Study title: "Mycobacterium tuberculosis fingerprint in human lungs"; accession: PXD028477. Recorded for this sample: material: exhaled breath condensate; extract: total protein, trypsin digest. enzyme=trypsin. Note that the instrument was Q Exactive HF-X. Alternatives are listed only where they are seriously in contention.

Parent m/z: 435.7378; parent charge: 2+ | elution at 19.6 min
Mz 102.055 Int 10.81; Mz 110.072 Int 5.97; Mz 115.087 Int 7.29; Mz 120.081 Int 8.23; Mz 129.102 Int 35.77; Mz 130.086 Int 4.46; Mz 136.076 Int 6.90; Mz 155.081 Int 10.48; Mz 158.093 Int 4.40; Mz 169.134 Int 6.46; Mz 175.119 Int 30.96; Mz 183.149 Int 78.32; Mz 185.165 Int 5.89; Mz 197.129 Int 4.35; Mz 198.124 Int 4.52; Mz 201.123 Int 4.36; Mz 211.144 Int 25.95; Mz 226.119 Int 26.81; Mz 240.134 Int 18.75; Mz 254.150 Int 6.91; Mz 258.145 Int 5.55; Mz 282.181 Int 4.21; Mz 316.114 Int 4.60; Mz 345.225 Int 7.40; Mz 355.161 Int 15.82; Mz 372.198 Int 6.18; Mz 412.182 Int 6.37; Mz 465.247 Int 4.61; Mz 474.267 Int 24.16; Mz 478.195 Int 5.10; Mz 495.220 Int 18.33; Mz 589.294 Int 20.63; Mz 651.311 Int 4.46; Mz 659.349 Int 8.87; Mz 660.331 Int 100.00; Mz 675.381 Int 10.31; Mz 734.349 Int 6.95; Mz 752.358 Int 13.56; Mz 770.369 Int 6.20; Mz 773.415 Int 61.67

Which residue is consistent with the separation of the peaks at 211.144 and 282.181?
gap=71.037; residue=alanine (A); residue mass=71.037

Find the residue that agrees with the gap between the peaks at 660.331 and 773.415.
The spacing comes out at 113.084. That corresponds to leucine or isoleucine (L/I), residue mass 113.084.

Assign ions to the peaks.
imm. E = 102.06 | y1-NH3 = 158.09 | y1 = 175.12 | a2 = 183.15 | b2 = 211.14 | b3 = 282.18 | int ADE = 316.11 | y3 = 345.23 | y4 = 474.27 | y5 = 589.29 | y6 = 660.33 | y7 = 773.42

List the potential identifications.
PLADEVAR - 0.99